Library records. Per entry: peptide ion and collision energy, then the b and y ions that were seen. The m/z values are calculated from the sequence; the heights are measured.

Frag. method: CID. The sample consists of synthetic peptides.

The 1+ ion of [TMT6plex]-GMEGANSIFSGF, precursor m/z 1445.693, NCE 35
(418.232,40) b2,
(547.275,330) b3,
(604.296,190) b4,
(675.333,260) b5,
(771.367,30) y7,
(789.376,619) b6,
(876.408,969) b7,
(989.492,959) b8,
(1136.561,999) b9,
(1223.593,599) b10,
(1280.614,330) b11

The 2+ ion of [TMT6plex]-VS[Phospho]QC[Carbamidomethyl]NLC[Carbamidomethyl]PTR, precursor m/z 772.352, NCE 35
(276.167,30) y2,
(329.239,480) b1,
(373.219,539) y3,
(460.707,20) y7++,
(496.237,160) b2,
(524.737,20) y8++,
(533.250,589) y4,
(624.296,70) b3,
(646.334,400) y5,
(760.377,210) y6,
(784.326,40) b4,
(898.369,210) b5,
(920.408,380) y7,
(1011.453,450) b6,
(1048.466,999) y8,
(1171.484,340) b7,
(1215.465,130) y9,
(1369.584,90) b9

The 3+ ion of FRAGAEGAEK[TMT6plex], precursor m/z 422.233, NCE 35
(253.163,160) y2++,
(288.681,90) y3++,
(304.177,30) b2,
(316.661,40) b6++,
(317.192,130) y4++,
(345.172,60) b7++,
(375.214,40) b3,
(376.276,719) y1,
(380.690,719) b8++,
(381.713,350) y5++,
(417.232,20) y6++,
(432.235,20) b4,
(445.743,999) y7++,
(481.261,40) y8++,
(503.272,40) b5,
(505.318,699) y2,
(576.355,20) y3,
(632.315,160) b6,
(633.377,70) y4,
(689.337,90) b7,
(760.374,130) b8,
(762.419,20) y5

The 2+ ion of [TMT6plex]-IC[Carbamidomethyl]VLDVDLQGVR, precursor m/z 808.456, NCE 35
(331.209,20) y3,
(343.254,120) b1,
(344.193,20) y6++,
(459.267,20) y4,
(503.285,140) b2,
(572.352,999) y5,
(602.353,120) b3,
(687.378,70) y6,
(715.437,140) b4,
(786.447,569) y7,
(830.464,599) b5,
(901.474,100) y8,
(929.533,100) b6,
(1014.558,160) y9,
(1044.560,779) b7,
(1113.626,70) y10,
(1157.644,50) b8,
(1273.657,220) y11,
(1285.702,60) b9,
(1342.724,40) b10,
(1441.792,50) b11

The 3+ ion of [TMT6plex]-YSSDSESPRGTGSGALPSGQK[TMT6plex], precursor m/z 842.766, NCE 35
(373.224,64) y5++,
(376.276,128) y1,
(393.234,115) b1,
(429.766,13) y6++,
(480.266,64) b2,
(504.334,26) y2,
(561.356,128) y3,
(567.298,51) b3,
(619.796,154) b9++,
(648.388,115) y4,
(682.325,999) b4,
(698.831,26) b11++,
(722.907,26) y13++,
(727.341,64) b12++,
(745.441,909) y5,
(769.357,77) b5,
(770.857,51) b13++,
(771.433,269) y14++,
(799.368,128) b14++,
(814.950,423) y15++,
(834.887,64) b15++,
(858.525,90) y6,
(879.471,38) y16++,
(891.429,423) b16++,
(898.399,371) b6,
(922.987,845) y17++,
(929.562,38) y7,
(939.955,13) b17++,
(980.500,64) y18++,
(983.471,51) b18++,
(985.431,192) b7,
(986.583,128) y8,
(1011.982,26) b19++,
(1024.016,128) y19++,
(1067.532,423) y20++,
(1073.615,38) y9,
(1076.011,77) b20++,
(1130.637,51) y10,
(1231.684,13) y11,
(1288.706,90) y12,
(1781.850,51) b16

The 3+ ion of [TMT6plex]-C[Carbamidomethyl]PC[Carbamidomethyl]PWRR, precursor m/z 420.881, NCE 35
(175.119,280) y1,
(307.680,200) y4++,
(331.220,30) y2,
(387.695,20) y5++,
(390.201,999) b1,
(436.221,230) y6++,
(487.254,40) b2,
(517.299,70) y3,
(543.762,569) b6++,
(614.352,150) y4,
(647.284,220) b3,
(930.416,30) b5